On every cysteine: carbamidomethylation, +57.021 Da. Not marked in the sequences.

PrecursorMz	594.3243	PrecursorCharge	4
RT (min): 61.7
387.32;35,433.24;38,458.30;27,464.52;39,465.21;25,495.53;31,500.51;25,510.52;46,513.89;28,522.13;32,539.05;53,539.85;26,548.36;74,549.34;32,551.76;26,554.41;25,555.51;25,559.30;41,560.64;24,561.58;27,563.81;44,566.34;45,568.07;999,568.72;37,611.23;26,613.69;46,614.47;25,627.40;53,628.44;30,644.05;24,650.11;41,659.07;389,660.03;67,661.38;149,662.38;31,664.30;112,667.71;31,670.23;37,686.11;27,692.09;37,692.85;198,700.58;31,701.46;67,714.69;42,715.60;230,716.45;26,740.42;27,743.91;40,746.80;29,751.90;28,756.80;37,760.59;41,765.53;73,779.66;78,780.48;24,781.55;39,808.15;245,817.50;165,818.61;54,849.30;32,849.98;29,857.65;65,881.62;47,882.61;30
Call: [Formyl]-RLEAELAAHEPAIQGVLDTGKK 0.80 or something unlisted 0.20
Ions assigned:
548.36	y5
549.34	y5 isotope
627.40	b5
659.07	b12++
661.38	y6
662.38	y6 isotope
715.60	b13++
740.42	b6
760.59	y7
808.15	b15++
817.50	y8
818.61	y8 isotope

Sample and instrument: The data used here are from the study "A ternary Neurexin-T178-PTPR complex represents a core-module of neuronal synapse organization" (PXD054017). The study's record names Mus musculus and Rattus norvegicus. Brain or neuron membrane fractions solubilized in CL-91, affinity-purified, run briefly on SDS-PAGE, lanes cut in two sections, in-gel trypsin digest; nanoLC C18, acetic acid/acetonitrile gradient, Orbitrap Elite (CID top10) or Q Exactive HF-X (HCD top25), positive mode. Experimental condition: material: brain membrane fraction; treatment: affinity purification with anti-RTN4R; method: Orbitrap Elite, CID top10. Digested with trypsin. Fragment tolerance: 0.5 m/z.